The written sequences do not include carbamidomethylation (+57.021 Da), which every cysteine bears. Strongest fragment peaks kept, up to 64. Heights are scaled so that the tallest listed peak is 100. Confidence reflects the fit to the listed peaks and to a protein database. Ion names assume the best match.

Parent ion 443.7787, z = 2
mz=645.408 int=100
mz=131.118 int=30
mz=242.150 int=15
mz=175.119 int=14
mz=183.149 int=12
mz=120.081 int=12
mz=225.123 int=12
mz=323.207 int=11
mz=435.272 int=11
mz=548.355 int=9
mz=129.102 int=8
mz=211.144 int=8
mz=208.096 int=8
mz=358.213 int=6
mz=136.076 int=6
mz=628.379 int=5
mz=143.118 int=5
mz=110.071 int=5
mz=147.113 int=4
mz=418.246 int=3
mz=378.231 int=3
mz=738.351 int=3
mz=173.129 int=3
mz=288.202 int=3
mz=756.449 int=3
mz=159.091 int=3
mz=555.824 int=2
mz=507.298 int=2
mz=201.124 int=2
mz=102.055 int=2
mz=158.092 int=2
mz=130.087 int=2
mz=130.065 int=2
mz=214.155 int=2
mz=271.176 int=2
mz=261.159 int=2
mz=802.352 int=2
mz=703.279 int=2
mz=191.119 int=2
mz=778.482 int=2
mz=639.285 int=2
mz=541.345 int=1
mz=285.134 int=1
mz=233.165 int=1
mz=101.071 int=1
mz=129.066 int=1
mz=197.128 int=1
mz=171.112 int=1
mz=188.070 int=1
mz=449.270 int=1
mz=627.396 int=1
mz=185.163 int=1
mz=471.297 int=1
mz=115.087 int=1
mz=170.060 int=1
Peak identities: 175.119 is y1 | 288.202 is y2 | 435.272 is y3 | 548.355 is y4 | 645.408 is y5 | 323.207 is y5++ | 242.150 is b2 | 158.092 is y1-NH3 | 271.176 is y2-NH3 | 418.246 is y3-NH3 | 628.379 is y5-NH3 | 225.123 is b2-NH3 | 214.155 is a2 | 183.149 is internal PL-CO | 211.144 is internal PL | 233.165 is internal LF-CO | 261.159 is internal LF | 358.213 is internal PLF | 471.297 is internal PLFL | 101.071 is imm Q | 120.081 is imm F
Suggested sequence: LQPLFLR
Estimated probability: 0.99
Alternatives: none in contention
Elemental formula: C43H71N11O9
Mass error: -0.9 ppm
Bonds covered: 5 of 6
Organism: Mus musculus
Observed mass: 885.543 Da
Residues the ladder does not order: L1-Q2

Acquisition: The biological material was derived from Mus musculus. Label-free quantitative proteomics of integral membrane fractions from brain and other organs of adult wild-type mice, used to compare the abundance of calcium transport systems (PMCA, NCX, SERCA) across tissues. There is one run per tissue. The sample: genotype: wild type; material: forebrain; extract: integral membrane fraction (carbonate-extracted); time: adult. Digestion enzyme: trypsin.